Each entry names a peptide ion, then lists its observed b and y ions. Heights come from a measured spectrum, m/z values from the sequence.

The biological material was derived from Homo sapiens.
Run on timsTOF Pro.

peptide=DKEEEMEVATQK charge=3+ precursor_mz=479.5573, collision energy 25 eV
376.2191   0.568 "y3"
447.2562   1.000 "y4"
502.2144   0.364 "b4"
546.3246   0.795 "y5"
631.2570   0.534 "b5"
675.3672   0.750 "y6"
762.2974   0.102 "b6"
891.3400   0.500 "b7"

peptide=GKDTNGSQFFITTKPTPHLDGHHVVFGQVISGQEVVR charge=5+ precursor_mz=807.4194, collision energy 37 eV
387.7089   0.308 "y7(2+)"
468.2145   0.517 "b9(2+)"
502.2984   0.479 "y4"
516.2413   0.517 "b5"
586.3251   0.295 "y11(2+)"
630.3569   0.222 "y5"
687.3784   0.440 "y6"
709.3936   0.312 "y13(2+)"
763.3859   0.547 "b14(2+)"
774.4105   1.000 "y7"
788.3533   0.128 "b8"
887.4945   0.692 "y8"
935.4218   0.077 "b9"
979.4919   0.316 "b18(2+)"
982.0109   0.209 "y18(2+)"
986.5629   0.265 "y9"
1114.6215   0.197 "y10"
1195.5742   0.115 "b11"
1254.6589   0.038 "y23(2+)"
1525.7645   0.363 "b14"

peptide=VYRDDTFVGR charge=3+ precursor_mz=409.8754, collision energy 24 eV
232.1404   0.554 "y2"
331.2088   0.542 "y3"
405.1931   0.850 "y7(2+)"
478.2773   0.735 "y4"
483.2436   0.464 "y8(2+)"
564.7753   1.000 "y9(2+)"
579.3250   0.283 "y5"
649.2940   0.416 "b5"
694.3519   0.343 "y6"
750.3417   0.337 "b6"
809.3788   0.422 "y7"
897.4101   0.163 "b7"

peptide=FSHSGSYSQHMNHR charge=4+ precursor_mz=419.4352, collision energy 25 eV
426.2208   0.742 "y3"
516.2201   0.624 "b5"
536.7407   0.462 "y8(2+)"
557.2613   1.000 "y4"
603.2521   0.613 "b6"
652.2834   0.936 "y11(2+)"
694.3202   0.753 "y5"
909.4108   0.548 "y7"

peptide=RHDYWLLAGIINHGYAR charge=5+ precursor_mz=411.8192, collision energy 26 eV
359.1750   0.956 "y6(2+)"
379.6721   0.947 "b5(2+)"
409.1942   0.535 "b3"
409.2194   0.526 "y3"
466.2408   0.640 "y4"
500.7698   1.000 "y9(2+)"
572.2576   0.088 "b4"
603.2997   0.790 "y5"
717.3427   0.474 "y6"
758.3369   0.544 "b5"
830.4268   0.447 "y7"
871.4210   0.781 "b6"

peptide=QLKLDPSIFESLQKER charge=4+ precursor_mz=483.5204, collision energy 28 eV
304.1616   0.891 "y2"
380.7192   0.576 "y6(2+)"
432.2565   0.679 "y3"
445.2405   1.000 "y7(2+)"
518.7747   0.776 "y8(2+)"
560.3151   0.612 "y4"
575.3168   0.515 "y9(2+)"
586.3215   0.139 "b10(2+)"
598.3559   0.915 "b5"
618.8328   0.352 "y10(2+)"
667.3591   0.303 "y11(2+)"
673.3992   0.540 "y5"
695.4086   0.327 "b6"
760.4312   0.994 "y6"
782.4407   0.206 "b7"
889.4738   0.424 "y7"
1036.5422   0.394 "y8"

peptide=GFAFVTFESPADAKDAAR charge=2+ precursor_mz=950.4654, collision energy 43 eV
276.1343   0.750 "b3"
423.2027   0.604 "b4"
522.2711   0.802 "b5"
623.3188   1.000 "b6"
631.3522   0.490 "y6"
746.3792   0.510 "y7"
914.4690   0.573 "y9"
1001.5010   0.281 "y10"
1269.5786   0.688 "b12"
1378.6598   0.594 "y13"

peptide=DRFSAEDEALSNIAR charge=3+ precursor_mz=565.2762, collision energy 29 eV
272.1353   0.418 "b2"
337.2032   0.473 "y6(2+)"
359.2401   0.279 "y3"
473.2831   0.339 "y4"
560.3151   0.691 "y5"
577.2729   0.576 "b5"
673.3992   1.000 "y6"
706.3155   0.558 "b6"
744.4363   0.224 "y7"
821.3424   0.727 "b7"
950.3850   0.497 "b8"
1021.4221   0.897 "b9"

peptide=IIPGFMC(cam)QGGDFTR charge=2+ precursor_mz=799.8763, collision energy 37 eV
227.1754   0.195 "b2"
423.2350   0.692 "y3"
528.3181   0.384 "b5"
538.2620   0.624 "y4"
595.2834   0.526 "y5"
652.3049   0.782 "y6"
780.3635   0.962 "y7"
940.3942   0.376 "y8"
1071.4346   1.000 "y9"
1275.5245   0.444 "y11"
1372.5773   0.414 "y12"

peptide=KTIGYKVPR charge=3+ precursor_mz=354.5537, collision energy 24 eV
272.1717   0.178 "y2"
360.2136   0.234 "y6(2+)"
371.2401   1.000 "y3"
499.3351   0.289 "y4"
662.3984   0.172 "y5"
719.4199   0.028 "y6"

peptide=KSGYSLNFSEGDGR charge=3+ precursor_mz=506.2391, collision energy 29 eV
404.1888   0.418 "y4"
436.2191   0.407 "b4"
449.2269   0.294 "b8(2+)"
492.7429   0.412 "b9(2+)"
523.2511   0.638 "b5"
533.2314   1.000 "y5"
620.2634   0.672 "y6"
636.3351   0.729 "b6"
750.3781   0.723 "b7"
767.3318   0.441 "y7"
881.3748   0.356 "y8"
897.4465   0.480 "b8"

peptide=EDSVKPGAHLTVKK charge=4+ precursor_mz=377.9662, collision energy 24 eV
275.2078   1.000 "y2"
332.1088   0.656 "b3"
427.2664   0.625 "y8(2+)"
475.7927   0.477 "y9(2+)"
559.2722   0.492 "b5"
588.4079   0.625 "y5"
725.4669   0.641 "y6"
853.5254   0.508 "y8"
950.5782   0.477 "y9"

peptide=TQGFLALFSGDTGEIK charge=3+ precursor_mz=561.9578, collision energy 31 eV
230.1135   0.331 "b2"
260.1969   1.000 "y2"
274.1579   0.429 "y5(2+)"
287.1350   0.276 "b3"
389.2395   0.442 "y3"
434.2034   0.294 "b4"
446.2609   0.436 "y4"
477.2324   0.221 "y9(2+)"
547.2875   0.313 "b5"
547.3086   0.417 "y5"
618.3246   0.491 "b6"
662.3356   0.386 "y6"
719.3570   0.288 "y7"
731.4086   0.552 "b7"
806.3890   1.000 "y8"
953.4575   0.644 "y9"
1137.5786   0.080 "y11"

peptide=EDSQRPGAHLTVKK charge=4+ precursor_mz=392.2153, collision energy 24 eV
275.2078   1.000 "y2"
374.2762   0.883 "y3"
475.3239   0.754 "y4"
588.4079   0.503 "y5"
661.3886   0.515 "y12(2+)"
725.4669   0.337 "y6"
841.3799   0.301 "b8"
853.5254   0.301 "y8"